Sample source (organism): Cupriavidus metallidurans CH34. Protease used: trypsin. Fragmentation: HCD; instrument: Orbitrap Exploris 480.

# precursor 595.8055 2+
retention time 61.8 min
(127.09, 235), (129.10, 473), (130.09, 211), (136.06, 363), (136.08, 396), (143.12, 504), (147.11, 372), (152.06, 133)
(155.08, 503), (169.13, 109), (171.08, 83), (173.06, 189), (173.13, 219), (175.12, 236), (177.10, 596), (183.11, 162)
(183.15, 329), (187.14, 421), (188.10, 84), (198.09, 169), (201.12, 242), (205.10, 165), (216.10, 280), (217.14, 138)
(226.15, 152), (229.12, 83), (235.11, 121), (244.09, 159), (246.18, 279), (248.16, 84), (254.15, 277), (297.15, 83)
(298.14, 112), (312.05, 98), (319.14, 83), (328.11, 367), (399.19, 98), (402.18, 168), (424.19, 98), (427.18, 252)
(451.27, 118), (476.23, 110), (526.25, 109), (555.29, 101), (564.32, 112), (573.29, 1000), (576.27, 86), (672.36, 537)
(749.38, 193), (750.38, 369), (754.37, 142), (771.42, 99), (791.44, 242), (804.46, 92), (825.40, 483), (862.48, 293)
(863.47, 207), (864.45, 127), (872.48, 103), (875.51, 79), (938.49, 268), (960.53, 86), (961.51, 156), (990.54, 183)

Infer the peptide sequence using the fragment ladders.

Charge 2+ and m/z 595.8055 put the neutral mass of the precursor at 1189.596 Da.

We read the y series from the C-terminus, starting from water plus a proton (19.018):
y1 147.11: +128.09 = K
y2 246.18: +99.07 = V
y4 476.23: +230.05 = perhaps D + D
y5 573.29: +97.06 = P
y6 672.36: +99.07 = V
y7 771.42: +99.06 = V
y8 872.48: +101.06 = T
Whole peptide (MH+) minus the last y ion: 318.12 = an unread stretch

From the N-terminus, the b series, with one proton (1.007) as its origin:
b2 205.10: +204.09 = perhaps F + G (order unknown)
b3 319.14: +114.04 = N

These steps get as far as {204.09}NTVVP{230.05}VK, leaving the gaps open.

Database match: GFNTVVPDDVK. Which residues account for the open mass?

GF weighs 204.090, for the gap of 204.09.
DD weighs 230.054, for the gap of 230.05.
Total: 1189.598 Da calculated, 1189.596 Da from the precursor.

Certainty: secure
Fragment matches: y1-H2O (129.10), y1-NH3 (130.09), y1 (147.11), a2 (177.10), b2 (205.10), y2 (246.18), b3 (319.14), int PDD (328.11), b4-H2O (402.18), int VPDD (427.18), y4 (476.23), y5 (573.29), y6 (672.36), y7 (771.42), y8 (872.48)
Further peaks fit a co-eluting peptide: VTQAGAVFLER/2 at m/z 595.83, with y1 (175.12), b2 (201.12), y4 (564.32), y7 (791.44), y8 (862.48), y9 (990.54)